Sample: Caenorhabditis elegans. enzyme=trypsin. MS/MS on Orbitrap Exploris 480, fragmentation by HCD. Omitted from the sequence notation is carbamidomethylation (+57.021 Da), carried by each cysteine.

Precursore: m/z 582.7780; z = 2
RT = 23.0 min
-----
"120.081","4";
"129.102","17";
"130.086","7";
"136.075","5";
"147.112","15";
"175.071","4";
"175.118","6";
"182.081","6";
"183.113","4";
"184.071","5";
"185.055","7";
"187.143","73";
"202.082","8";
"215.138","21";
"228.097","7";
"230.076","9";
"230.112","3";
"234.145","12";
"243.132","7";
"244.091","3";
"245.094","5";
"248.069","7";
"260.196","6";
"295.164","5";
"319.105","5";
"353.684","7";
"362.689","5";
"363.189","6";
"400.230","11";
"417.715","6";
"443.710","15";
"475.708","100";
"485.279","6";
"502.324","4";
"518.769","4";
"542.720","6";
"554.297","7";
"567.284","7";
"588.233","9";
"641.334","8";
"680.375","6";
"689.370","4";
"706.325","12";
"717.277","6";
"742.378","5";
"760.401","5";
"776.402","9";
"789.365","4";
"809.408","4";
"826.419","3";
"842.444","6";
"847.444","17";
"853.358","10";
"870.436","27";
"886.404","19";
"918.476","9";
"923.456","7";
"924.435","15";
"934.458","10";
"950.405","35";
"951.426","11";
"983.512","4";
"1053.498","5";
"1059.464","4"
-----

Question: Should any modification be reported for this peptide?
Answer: Yes, list oxidation on M4.

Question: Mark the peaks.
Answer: 129.102 (y1-H2O); 130.086 (y1-NH3); 147.112 (y1); 187.143 (a2); 215.138 (b2); 234.145 (y2); 245.094 (int. PM[+15.9949]); 363.189 (y3); 443.710 (y8-CH4SO²⁺); 475.708 (y8²⁺); 588.233 (int. PM[+15.9949]DLD); 706.325 (y6); 717.277 (int. PM[+15.9949]DLDE); 789.365 (y7-CH4SO); 853.358 (y7); 950.405 (y8)

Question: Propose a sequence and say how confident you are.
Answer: TIPM[+15.9949]DLDESK (0.99)

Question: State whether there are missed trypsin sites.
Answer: None.